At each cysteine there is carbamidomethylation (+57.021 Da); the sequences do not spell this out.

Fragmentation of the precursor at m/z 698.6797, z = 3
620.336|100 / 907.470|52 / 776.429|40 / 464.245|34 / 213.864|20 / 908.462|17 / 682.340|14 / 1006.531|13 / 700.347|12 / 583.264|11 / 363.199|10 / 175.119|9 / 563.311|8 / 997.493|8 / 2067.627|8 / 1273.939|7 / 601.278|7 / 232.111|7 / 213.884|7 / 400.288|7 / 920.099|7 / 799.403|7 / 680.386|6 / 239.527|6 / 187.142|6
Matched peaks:
175.119 y1 +R
363.199 y3 +ST
464.245 y4 +T
563.311 y5 +V
620.336 y6 +G
776.429 y7 +K[Formyl]
907.470 y8 +M
1006.531 y9 +V
601.278 b5
700.347 b6 +V
583.264 b5-H2O
682.340 b6-H2O
Peptide: EDDKLVVECVMK[Formyl]GVTSTR
Chance of being right: 90%
PTMs: formylation on K12
Calculated monoisotopic mass: 2093.0133 Da
Explained intensity: 73%
Bonds covered: 10 of 17
Organism: Homo sapiens
Observed mass: 2093.017 Da

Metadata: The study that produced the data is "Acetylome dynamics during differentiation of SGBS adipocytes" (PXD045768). The sample is from Homo sapiens. The sample: strain: SGBS; material: differentiating adipocytes (cells); treatment: adipogenic differentiation; extract: acetyl-lysine immunoaffinity enriched peptides. The sample was digested using trypsin. The instrument used was Q Exactive HF.